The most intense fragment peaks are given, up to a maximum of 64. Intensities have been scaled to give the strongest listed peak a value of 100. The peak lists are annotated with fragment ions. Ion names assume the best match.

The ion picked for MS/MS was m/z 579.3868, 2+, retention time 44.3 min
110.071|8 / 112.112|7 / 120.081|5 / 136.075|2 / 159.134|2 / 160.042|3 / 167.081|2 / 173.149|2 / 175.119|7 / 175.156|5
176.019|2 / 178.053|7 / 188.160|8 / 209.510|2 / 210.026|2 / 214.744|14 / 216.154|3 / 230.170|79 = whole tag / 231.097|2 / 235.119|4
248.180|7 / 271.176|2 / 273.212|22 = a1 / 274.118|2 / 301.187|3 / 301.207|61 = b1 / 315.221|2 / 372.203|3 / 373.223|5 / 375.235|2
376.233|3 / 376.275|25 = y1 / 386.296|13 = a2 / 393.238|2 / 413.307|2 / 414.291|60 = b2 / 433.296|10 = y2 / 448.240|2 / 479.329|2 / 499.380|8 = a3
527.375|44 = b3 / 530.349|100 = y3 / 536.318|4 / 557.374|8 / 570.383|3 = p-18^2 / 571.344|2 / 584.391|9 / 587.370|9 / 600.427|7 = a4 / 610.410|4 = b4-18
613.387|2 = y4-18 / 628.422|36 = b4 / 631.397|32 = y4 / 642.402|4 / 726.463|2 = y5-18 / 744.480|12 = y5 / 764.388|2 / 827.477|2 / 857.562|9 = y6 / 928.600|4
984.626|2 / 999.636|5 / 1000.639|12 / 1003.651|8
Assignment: [TMT6plex]-ALLTPGK[TMT6plex] - high, 99%
Mods: a TMT 6/10/11-plex tag on the N-terminus and a TMT 6/10/11-plex tag on K7
Elemental formula: C48[13C]8H98N10[15N]2O13
Theoretical neutral mass: 1156.7585 Da
Error: +0.4 ppm
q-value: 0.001
Precursor neutral mass: 1156.759 Da
Order not fixed by the main ion series: none

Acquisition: Protease: trypsin.